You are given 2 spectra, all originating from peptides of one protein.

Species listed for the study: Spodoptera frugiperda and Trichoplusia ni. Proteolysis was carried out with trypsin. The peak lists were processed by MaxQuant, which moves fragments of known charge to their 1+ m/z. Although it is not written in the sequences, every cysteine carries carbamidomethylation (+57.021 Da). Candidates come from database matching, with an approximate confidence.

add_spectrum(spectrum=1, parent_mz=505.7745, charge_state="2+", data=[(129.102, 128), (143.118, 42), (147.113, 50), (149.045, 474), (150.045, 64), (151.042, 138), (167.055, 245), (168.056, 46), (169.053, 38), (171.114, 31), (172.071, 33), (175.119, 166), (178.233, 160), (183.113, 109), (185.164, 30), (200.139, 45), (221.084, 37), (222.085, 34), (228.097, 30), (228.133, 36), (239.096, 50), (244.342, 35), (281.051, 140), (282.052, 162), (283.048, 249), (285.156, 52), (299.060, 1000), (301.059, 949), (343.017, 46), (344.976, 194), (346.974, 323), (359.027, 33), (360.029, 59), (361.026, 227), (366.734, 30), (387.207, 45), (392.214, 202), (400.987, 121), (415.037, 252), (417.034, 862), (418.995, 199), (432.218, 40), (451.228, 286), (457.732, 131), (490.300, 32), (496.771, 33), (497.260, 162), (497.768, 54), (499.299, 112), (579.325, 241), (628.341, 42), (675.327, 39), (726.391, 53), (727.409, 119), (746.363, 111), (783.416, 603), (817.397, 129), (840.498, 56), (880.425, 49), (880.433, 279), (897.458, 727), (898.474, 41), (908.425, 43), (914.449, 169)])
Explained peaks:
* 175.119 = y1
* 451.228 = y3
* 579.325 = y4
* 726.391 = y5
* 783.416 = y6
* 392.214 = y6++
* 897.458 = y7
* 228.133 = b2
* 285.156 = b3
* 432.218 = b4
* 880.433 = y7-NH3
* 200.139 = a2
* 496.771 = precursor-H2O++
* 497.260 = precursor-NH3++
Proposed peptides:
  LNGFKFER (confidence 99%)

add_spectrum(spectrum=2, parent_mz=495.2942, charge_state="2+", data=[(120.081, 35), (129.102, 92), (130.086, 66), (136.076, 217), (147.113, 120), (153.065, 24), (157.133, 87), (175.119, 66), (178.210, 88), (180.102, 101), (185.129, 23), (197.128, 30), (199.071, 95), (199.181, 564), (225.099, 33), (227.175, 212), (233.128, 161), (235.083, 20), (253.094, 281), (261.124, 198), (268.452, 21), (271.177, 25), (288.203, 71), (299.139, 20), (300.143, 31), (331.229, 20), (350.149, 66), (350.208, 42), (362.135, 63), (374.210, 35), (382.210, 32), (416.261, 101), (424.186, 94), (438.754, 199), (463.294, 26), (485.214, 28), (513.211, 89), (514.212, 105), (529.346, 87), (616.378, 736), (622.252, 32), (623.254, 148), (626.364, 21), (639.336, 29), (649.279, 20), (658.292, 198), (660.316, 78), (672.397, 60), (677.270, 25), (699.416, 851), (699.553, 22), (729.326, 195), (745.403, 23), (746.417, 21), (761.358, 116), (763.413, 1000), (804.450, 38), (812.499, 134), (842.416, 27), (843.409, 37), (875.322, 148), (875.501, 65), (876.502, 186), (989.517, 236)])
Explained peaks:
* 175.119 = y1
* 288.203 = y2
* 416.261 = y3
* 529.346 = y4
* 616.378 = y5
* 763.413 = y6
* 382.210 = y6++
* 876.502 = y7
* 438.754 = y7++
* 227.175 = b2
* 374.210 = b3
* 271.177 = y2-NH3
* 699.416 = y6-CH4SO
* 745.403 = y6-H2O
* 812.499 = y7-CH4SO
* 199.181 = a2
* 463.294 = precursor-CH4SO++
* 261.124 = int(IM[Oxidation])
Proposed peptides:
  IIM[Oxidation]SLQLR (confidence 99%)

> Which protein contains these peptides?
Extended synaptotagmin-2-A isoform X1 (LOC113492714, A0A7E5VCV0, Trichoplusia ni).

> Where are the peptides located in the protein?
LNGFKFER (150-157), IIMSLQLR (561-568).

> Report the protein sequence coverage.
The peptides cover 16 of the 821 residues, i.e. 2%.